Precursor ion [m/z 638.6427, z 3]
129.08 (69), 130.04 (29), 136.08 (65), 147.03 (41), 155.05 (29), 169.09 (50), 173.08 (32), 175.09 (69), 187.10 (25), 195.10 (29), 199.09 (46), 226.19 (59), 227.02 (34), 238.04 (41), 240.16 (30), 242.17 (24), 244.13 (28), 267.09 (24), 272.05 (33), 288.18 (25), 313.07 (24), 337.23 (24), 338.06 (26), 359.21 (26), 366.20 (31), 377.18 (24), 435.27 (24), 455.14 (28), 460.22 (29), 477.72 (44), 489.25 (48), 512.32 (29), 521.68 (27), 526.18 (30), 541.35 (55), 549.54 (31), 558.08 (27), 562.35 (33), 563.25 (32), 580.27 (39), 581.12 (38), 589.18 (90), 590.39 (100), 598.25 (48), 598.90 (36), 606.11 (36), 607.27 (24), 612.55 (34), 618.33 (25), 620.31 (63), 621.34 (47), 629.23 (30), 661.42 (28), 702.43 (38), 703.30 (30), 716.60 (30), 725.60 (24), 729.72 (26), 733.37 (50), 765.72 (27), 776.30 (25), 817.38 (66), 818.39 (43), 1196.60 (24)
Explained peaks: 175.09 is y1 +R | 288.18 is y2 +L | 359.21 is y3 +A | 460.22 is y4 +T | 589.18 is y5 +E | 702.43 is y6 +L | 817.38 is y7 +D | 477.72 is y8^2 +H | 521.68 is y9^2 +S | 598.25 is y11^2 +PG | 226.19 is b2 +KP | 618.33 is b6 | 366.20 is b4-98 | 549.54 is b11^2 or y10^2 | 606.11 is p-98^3 | 818.39 is y7+i
Putative peptide: KPGT[Phospho]PGTPGSHDLETALR (0.70) or KPGTPGT[Phospho]PGSHDLETALR (0.25)
Taxon: Mus musculus

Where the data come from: Sampled organism(s): Mus musculus. Data were collected on Orbitrap Fusion Lumos. Fragment masses are of low resolution, good to about 0.5 m/z.